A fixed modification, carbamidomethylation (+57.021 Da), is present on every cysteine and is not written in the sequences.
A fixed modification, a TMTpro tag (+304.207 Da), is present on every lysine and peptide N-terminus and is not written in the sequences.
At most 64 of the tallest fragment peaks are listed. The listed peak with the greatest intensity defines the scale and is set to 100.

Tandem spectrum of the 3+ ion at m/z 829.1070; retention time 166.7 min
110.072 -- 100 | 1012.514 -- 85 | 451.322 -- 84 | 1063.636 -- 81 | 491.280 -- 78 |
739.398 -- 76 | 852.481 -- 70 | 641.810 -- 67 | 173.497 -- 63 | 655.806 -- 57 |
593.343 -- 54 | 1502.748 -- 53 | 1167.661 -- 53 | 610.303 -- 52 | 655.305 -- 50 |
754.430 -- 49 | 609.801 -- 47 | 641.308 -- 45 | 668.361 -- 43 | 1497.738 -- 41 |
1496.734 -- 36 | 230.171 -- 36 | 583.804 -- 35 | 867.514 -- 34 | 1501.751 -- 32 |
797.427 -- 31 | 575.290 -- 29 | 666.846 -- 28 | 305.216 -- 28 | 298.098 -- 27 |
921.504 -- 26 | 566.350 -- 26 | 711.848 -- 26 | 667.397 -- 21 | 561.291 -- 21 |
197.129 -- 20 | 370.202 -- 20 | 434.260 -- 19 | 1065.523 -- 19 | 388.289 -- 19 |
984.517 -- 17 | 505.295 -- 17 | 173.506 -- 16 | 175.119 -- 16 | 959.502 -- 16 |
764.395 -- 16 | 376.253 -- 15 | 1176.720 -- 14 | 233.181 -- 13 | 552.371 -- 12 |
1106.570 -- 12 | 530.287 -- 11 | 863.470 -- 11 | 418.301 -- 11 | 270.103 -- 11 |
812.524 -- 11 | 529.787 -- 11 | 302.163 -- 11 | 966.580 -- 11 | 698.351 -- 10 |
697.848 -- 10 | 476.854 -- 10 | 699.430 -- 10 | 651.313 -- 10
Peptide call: EAYALCHCLPVLSTDK
Reliability: 99%
Modified residues: only the fixed ones; Chemical formula: C97[13C]14H179N23[15N]4O32S2; Calculated mass: 2484.3002 Da; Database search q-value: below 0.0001; Source protein: COP9 signalosome complex subunit 6 (Cops6, O88545); Protein positions: 256-271; Taxon: Mus musculus; Precursor neutral mass: 2484.299 Da; Residues whose order the peaks leave open: none
What each peak is: Imm-H = 110.072, b6 = 1012.514, y1 = 451.322, y7 = 1063.636, b4 = 739.398, b5 = 852.481, b8^2 isotope = 655.806, b8^2 = 655.305, y4 = 754.430, b3 = 668.361, y5 = 867.514, b7^2 = 575.290, intact tag = 305.216, internal-CH = 298.098, y2 = 566.350, b9^2 = 711.848, y3 = 667.397, internal-PV = 197.129, b1 = 434.260, a6 = 984.517, b2 = 505.295, y8 = 1176.720, internal-CH-28 = 270.103, y6 = 966.580
Probable second peptide in the scan: ADPEELFTK [z=2] - b2 = 491.280, y2 = 552.371, y4 = 812.524, b6 = 959.502, b7 = 1106.570, y7 = 1167.661

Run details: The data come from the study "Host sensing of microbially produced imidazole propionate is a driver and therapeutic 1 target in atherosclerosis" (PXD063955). The sample was prepared from Mus musculus. The protein sample was treated with trypsin for digestion. The spectra come from Orbitrap Fusion, and fragmentation was by HCD.